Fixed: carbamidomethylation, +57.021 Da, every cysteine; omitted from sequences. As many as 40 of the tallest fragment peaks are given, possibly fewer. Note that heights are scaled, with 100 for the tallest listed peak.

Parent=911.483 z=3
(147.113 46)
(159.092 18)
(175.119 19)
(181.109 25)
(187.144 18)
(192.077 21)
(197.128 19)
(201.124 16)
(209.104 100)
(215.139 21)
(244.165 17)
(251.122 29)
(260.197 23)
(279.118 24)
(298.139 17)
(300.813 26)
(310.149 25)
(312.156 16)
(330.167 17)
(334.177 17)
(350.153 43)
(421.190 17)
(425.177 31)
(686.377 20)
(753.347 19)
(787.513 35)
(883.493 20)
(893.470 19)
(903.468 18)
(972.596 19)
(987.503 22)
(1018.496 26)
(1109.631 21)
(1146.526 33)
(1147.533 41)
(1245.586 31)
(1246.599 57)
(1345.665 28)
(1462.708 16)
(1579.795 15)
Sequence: AHTDINTPLTTSSGNLHGQPVAFLLK (confidence 0.90)
Chemical formula: C121H194N34O38
Calculated mass: 2731.4293 Da
Share of listed intensity explained: 38%
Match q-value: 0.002
Protein's organism: Rattus norvegicus
Neutral mass: 2731.427 Da
Termini: one end was not made by the enzyme
Residues the ladder does not order: A1-H2, I5-T7, P8-L16, G18-Q19, P20-F23
Matched peaks:
(147.113 46) y1
(159.092 18) ?
(175.119 19) ?
(181.109 25) a2
(187.144 18) y3^2+
(192.077 21) ?
(197.128 19) ?
(201.124 16) ?
(209.104 100) b2
(215.139 21) ?
(244.165 17) ?
(251.122 29) ?
(260.197 23) y2
(279.118 24) ?
(298.139 17) ?
(300.813 26) ?
(310.149 25) b3
(312.156 16) int. TDI-H2O
(330.167 17) int. TDI
(334.177 17) ?
(350.153 43) ?
(421.190 17) ?
(425.177 31) b4
(686.377 20) ?
(753.347 19) b7
(787.513 35) y7
(883.493 20) ?
(893.470 19) ?
(903.468 18) ?
(972.596 19) y9
(987.503 22) ?
(1018.496 26) ?
(1109.631 21) y10
(1146.526 33) ?
(1147.533 41) ?
(1245.586 31) ?
(1246.599 57) ?
(1345.665 28) ?
(1462.708 16) ?
(1579.795 15) ?

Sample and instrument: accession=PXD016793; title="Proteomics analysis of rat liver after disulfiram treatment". The analysed material came from Rattus norvegicus. Proteolysis: trypsin. Acquisition: HCD on Q Exactive.